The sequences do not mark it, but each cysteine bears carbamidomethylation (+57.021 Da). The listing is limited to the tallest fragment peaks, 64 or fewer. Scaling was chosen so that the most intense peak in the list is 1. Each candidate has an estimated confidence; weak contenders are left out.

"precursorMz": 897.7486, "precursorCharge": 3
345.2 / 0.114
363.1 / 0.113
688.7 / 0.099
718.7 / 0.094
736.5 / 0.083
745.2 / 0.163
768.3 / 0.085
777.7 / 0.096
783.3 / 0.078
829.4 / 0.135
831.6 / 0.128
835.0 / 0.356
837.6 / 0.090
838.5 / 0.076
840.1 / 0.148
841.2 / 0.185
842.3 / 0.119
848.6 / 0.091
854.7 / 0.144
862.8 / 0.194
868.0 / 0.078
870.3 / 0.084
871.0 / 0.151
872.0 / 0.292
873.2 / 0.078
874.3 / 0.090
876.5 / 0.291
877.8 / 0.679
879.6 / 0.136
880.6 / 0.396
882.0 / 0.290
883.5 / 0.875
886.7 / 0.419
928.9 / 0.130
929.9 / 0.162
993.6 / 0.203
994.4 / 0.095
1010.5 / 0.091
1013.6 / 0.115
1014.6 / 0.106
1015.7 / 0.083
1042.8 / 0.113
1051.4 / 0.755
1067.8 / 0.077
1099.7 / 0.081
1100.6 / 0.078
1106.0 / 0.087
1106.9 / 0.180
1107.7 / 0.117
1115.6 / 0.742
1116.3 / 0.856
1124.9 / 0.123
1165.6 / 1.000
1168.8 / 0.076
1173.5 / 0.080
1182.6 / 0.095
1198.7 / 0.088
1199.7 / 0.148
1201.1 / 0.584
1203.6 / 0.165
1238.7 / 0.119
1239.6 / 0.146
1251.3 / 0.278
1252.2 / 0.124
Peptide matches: {"(+43.01)-FTAVEDQYYCVDCYKNFVAKK": "unlikely"}
Precursor neutral mass: 2690.224 Da
Interpreted peaks:
* 1051.4 = y16++
* 1115.6 = y17++
* 1251.3 = y20++
* 363.1 = b3
* 768.3 = b12++
* 1173.5 = b18++
* 345.2 = b3-H2O
* 993.6 = y15++ or b15++

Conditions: The sample was sourced from Mus musculus. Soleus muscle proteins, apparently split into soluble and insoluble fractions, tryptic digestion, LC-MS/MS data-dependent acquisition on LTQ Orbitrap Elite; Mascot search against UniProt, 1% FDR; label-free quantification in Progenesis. The digestion used trypsin. Mass spectrometer LTQ Orbitrap Elite, fragmentation CID. Fragment masses are of low resolution, good to about 0.5 m/z.